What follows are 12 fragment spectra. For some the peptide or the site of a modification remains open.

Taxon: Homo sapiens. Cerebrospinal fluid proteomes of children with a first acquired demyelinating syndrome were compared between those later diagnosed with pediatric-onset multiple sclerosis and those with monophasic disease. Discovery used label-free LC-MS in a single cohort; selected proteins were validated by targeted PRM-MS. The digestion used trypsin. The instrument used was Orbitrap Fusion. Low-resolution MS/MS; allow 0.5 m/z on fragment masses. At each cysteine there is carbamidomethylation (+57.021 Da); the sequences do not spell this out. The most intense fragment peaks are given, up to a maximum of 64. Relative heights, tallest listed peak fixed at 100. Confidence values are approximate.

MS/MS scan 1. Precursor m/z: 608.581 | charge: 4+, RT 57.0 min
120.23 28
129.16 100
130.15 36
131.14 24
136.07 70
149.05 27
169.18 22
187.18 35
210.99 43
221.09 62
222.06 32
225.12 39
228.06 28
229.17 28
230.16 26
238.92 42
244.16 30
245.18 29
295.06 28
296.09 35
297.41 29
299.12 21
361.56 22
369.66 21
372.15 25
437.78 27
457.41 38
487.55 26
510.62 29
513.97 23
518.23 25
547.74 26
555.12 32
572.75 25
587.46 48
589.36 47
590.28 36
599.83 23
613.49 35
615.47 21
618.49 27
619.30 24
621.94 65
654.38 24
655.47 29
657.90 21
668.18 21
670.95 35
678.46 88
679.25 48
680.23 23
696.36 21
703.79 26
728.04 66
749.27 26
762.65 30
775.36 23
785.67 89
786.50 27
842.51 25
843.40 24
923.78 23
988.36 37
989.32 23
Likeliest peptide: INTQEYLDVLGRPMVLAGDKAK, probability 99%
From protein: Voltage-dependent calcium channel subunit alpha-2/delta-1 (CACNA2D1, P54289)
Explained peaks: y1-H2O at 129.16; imm. Y at 136.07; b2 at 228.06; b4 at 457.41; y5 at 518.23; y6 at 589.36; y12²⁺ at 621.94; y13²⁺ at 678.46; y14²⁺ at 728.04; b6 at 749.27; b21³⁺ at 762.65; y15²⁺ at 785.67; y17²⁺ at 923.78; y18²⁺ at 988.36

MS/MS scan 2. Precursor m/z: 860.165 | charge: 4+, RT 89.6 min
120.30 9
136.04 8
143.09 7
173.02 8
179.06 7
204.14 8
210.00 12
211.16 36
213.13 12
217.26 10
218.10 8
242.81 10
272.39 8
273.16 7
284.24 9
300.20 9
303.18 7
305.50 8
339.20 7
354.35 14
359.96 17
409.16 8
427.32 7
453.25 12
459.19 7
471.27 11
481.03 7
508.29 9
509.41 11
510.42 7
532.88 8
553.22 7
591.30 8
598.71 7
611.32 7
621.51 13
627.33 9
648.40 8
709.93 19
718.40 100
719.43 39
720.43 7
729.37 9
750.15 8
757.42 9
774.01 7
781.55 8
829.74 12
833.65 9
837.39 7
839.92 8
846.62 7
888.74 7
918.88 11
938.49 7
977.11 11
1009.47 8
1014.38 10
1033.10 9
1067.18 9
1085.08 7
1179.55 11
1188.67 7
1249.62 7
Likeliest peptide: GTGGVVTDFDGDGMLDLILSHGESM[Oxidation]AQPLSVFR, probability 60% or GTGGVVTDFDGDGM[Oxidation]LDLILSHGESMAQPLSVFR, probability 30%
From protein: Cartilage acidic protein 1 (CRTAC1, Q9NQ79)
Explained peaks (top candidate): imm. F at 120.30; y3²⁺ at 211.16; y6²⁺ at 359.96; b6-H2O at 453.25; y8²⁺ at 459.19; b6 at 471.27; y4 at 508.29; y9²⁺ at 532.88; y5 at 621.51; y6 at 718.40; y6 iso1 at 719.43; y14²⁺ at 781.55; y7 at 846.62

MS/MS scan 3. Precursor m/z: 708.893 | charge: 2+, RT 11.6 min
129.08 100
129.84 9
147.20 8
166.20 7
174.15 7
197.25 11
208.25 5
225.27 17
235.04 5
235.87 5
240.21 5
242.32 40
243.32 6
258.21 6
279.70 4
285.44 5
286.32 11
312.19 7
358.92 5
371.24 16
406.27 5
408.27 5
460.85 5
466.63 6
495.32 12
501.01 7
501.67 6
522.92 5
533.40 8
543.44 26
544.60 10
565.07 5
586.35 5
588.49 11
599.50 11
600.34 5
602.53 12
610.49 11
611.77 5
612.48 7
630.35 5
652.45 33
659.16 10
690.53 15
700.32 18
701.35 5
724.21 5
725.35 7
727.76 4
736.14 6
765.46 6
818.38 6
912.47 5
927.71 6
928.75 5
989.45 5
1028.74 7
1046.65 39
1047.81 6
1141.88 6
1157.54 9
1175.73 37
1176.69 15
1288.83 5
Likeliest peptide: KELGTAGLYLHSK, probability 70%
Explained peaks: y1-H2O at 129.08; y1 at 147.20; b2-H2O at 240.21; b2 at 258.21; y3 or b3 at 371.24; y9²⁺ at 495.32; b6 at 600.34; y5-NH3 at 630.35; y10 at 1046.65; y10 iso1 at 1047.81; y12 at 1288.83

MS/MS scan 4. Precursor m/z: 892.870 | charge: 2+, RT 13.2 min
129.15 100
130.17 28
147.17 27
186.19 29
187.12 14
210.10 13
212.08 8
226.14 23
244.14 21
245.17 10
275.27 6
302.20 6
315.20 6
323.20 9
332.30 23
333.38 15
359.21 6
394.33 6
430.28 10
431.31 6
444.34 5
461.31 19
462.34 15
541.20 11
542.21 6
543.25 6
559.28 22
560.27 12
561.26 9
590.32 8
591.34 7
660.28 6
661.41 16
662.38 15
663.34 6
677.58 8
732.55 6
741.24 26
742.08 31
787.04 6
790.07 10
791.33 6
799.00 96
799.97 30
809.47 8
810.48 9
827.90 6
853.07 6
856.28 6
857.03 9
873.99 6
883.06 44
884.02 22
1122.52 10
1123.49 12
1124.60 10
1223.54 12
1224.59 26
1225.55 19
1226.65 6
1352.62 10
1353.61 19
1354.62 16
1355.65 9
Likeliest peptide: M[Oxidation]GEQEEKM[Oxidation]QEQEEK, probability 75%
Explained peaks: y1-H2O at 129.15; y1 at 147.17; b4-H2O at 444.34; b9 at 1123.49; b9 iso1 at 1124.60; a10 at 1224.59; a11 at 1352.62

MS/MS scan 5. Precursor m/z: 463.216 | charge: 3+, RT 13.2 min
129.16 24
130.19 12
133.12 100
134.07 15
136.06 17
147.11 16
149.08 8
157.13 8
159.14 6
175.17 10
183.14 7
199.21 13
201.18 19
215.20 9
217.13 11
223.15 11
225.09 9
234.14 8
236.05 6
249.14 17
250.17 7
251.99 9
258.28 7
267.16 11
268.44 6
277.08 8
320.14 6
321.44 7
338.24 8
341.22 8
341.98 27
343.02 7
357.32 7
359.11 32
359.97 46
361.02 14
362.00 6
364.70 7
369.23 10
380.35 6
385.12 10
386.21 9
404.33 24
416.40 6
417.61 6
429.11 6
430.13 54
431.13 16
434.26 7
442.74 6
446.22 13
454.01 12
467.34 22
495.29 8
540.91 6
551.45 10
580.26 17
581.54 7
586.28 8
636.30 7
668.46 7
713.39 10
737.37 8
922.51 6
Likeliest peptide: ISHELDSASSEVN, probability 99%
From protein: Osteopontin (SPP1, P10451)
Explained peaks: y1 at 133.12; b2-H2O at 183.14; b2 at 201.18; y2-NH3 at 215.20; b4²⁺ at 234.14; b3-H2O at 320.14; b3 at 338.24; b4 at 467.34; b5 at 580.26; b9-H2O at 922.51

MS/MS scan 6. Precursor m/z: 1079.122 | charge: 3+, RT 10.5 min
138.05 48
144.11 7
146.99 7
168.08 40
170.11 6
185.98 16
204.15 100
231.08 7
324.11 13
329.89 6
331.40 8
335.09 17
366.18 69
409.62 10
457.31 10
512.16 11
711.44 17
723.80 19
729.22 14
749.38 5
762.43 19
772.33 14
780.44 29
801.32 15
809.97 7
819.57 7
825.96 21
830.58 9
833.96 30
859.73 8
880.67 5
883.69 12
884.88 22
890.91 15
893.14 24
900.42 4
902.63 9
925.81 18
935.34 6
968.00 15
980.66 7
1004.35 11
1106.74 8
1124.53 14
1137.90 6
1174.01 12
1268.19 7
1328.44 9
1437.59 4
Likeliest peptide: EYDNEGTVDYSETSSLADPCSPSPGASGSAGK, probability 55%
Explained peaks: y3²⁺ at 138.05; y1 at 146.99; y2-H2O at 185.98; y2 at 204.15; y9²⁺ at 366.18; y10²⁺ at 409.62; b9²⁺ at 512.16; y16²⁺ at 723.80; y10-NH3 at 801.32; y23²⁺ at 1106.74; b28²⁺ at 1437.59

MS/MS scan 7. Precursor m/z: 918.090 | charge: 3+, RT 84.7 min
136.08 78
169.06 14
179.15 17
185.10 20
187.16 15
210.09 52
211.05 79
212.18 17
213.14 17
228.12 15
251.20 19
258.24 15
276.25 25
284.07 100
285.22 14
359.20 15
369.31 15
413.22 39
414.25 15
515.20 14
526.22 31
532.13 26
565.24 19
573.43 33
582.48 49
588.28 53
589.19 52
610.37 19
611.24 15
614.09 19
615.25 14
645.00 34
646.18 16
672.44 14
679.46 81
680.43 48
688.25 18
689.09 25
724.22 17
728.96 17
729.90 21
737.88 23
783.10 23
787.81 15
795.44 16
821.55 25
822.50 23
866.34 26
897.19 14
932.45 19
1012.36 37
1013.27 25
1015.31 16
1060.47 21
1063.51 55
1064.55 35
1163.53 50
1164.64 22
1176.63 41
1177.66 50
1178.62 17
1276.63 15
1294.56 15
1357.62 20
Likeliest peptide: DSHGSFGSRMTLVSNSHMGLFNQDK, probability 90%
From protein: Pleckstrin homology domain-containing family G member 1 (PLEKHG1, Q9ULL1)
Explained peaks: b2-H2O at 185.10; a4 at 369.31; b10²⁺ at 532.13; b11²⁺ at 582.48; b18³⁺ at 645.00; b13-H2O²⁺ at 679.46; b7 at 688.25; y14²⁺ at 795.44; y7 at 821.55; b11 at 1163.53; b11 iso1 at 1164.64; y10 at 1176.63; b12 at 1276.63; b13-H2O at 1357.62

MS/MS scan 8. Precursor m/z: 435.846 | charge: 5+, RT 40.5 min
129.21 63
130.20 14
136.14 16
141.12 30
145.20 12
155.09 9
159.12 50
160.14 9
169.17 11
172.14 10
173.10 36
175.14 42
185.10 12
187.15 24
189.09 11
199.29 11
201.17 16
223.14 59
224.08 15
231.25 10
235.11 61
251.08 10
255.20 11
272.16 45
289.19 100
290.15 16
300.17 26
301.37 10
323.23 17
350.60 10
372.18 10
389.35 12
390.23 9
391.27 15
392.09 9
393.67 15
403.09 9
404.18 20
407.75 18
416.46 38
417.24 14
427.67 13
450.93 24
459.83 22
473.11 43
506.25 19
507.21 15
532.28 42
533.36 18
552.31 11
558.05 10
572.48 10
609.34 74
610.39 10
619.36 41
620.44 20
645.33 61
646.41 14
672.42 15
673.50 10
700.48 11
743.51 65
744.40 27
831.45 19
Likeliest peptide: VKHDHTLSLTVLWLKDNR, probability 99%
From protein: Neuronal cell adhesion molecule (NRCAM, Q92823)
Explained peaks: y2²⁺ at 145.20; imm. W at 159.12; y1 at 175.14; y2 at 289.19; y5²⁺ at 323.23; y3 at 404.18; b7²⁺ or y6²⁺ at 416.46; b8²⁺ at 459.83; y4 at 532.28; y4 iso1 at 533.36; y5 at 645.33; y5 iso1 at 646.41; y6 or b7 at 831.45

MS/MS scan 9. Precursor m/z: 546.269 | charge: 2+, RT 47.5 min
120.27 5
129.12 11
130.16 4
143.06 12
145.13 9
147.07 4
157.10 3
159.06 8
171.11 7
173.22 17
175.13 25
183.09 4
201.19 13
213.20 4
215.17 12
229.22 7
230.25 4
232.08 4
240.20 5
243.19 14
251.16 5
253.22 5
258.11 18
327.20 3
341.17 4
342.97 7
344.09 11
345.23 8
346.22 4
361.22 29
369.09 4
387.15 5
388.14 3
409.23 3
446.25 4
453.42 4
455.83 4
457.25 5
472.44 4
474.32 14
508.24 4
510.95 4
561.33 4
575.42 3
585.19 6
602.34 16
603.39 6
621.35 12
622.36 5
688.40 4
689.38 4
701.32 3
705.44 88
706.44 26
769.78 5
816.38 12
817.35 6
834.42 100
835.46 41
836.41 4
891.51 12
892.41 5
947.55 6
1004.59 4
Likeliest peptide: EQSEGSKAQK, probability 85% or EQESGSKAQK, probability 10%
From protein: Opioid growth factor receptor-like protein 1 (OGFRL1, Q5TC84)
Explained peaks (top candidate): y1-H2O at 129.12; y1 at 147.07; b2-H2O at 240.20; b2 at 258.11; b3-H2O at 327.20; y3 at 346.22; a4 at 446.25; y4 at 474.32; y5 at 561.33; y8-H2O at 816.38; y8 at 834.42; y8 iso1 at 835.46

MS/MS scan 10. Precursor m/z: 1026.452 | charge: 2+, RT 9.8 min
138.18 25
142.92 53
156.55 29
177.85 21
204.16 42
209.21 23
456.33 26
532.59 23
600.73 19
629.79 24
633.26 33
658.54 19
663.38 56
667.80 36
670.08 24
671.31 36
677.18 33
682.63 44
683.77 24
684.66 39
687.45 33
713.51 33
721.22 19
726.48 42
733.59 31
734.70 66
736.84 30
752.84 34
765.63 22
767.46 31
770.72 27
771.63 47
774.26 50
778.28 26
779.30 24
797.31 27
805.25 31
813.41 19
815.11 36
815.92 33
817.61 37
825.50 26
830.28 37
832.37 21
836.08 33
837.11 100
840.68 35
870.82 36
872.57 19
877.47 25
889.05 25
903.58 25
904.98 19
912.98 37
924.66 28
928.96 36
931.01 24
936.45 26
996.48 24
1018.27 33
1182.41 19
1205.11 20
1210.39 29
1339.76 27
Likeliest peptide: RLEGQEEEEDNRDSSMK, probability 85%
From protein: Chromogranin-A (CHGA, P10645)
Explained peaks: b4 at 456.33; b6 at 713.51; y12²⁺ at 734.70; b7-NH3 at 825.50; p-NH3²⁺ at 1018.27; y10 at 1210.39; y11 at 1339.76

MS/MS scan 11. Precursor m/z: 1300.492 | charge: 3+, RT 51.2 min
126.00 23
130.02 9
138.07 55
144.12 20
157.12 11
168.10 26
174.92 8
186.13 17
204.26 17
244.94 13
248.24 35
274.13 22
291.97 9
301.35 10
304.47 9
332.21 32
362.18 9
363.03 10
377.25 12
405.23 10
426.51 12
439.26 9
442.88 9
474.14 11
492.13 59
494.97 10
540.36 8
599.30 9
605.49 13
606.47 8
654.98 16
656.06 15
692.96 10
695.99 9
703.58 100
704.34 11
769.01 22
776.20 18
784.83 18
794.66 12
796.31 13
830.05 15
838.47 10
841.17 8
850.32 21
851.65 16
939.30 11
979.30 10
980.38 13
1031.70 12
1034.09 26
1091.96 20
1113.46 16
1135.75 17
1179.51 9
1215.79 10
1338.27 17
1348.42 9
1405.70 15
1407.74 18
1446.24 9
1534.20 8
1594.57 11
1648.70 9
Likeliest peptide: SCEDIDECSENM[Oxidation]CAQLCVNYPGGYTCYCDGKK, probability 90%
From protein: Vitamin K-dependent protein S (PROS1, P07225)
Explained peaks: y2²⁺ at 138.07; b2 at 248.24; y5²⁺ at 304.47; y3 at 332.21; b3 at 377.25; b4-H2O at 474.14; b4 at 492.13; y11²⁺ at 654.98; y12²⁺ at 703.58; y13²⁺ at 784.83; y8 at 1031.70; y18²⁺ at 1091.96; y22²⁺ at 1338.27; y12 at 1405.70; y24²⁺ at 1446.24

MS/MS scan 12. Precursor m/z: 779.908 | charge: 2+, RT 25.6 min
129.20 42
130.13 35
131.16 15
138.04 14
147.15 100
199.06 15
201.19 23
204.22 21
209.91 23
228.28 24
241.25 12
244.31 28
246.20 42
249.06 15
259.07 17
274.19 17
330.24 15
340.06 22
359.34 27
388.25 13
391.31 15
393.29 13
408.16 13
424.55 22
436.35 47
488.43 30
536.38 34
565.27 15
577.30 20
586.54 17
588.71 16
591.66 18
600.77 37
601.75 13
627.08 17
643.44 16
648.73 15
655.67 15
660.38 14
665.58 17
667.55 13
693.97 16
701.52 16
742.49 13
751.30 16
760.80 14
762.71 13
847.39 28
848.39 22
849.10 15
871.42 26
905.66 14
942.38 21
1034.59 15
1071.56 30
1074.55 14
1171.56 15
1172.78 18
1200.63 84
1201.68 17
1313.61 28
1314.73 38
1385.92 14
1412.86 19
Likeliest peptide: unidentified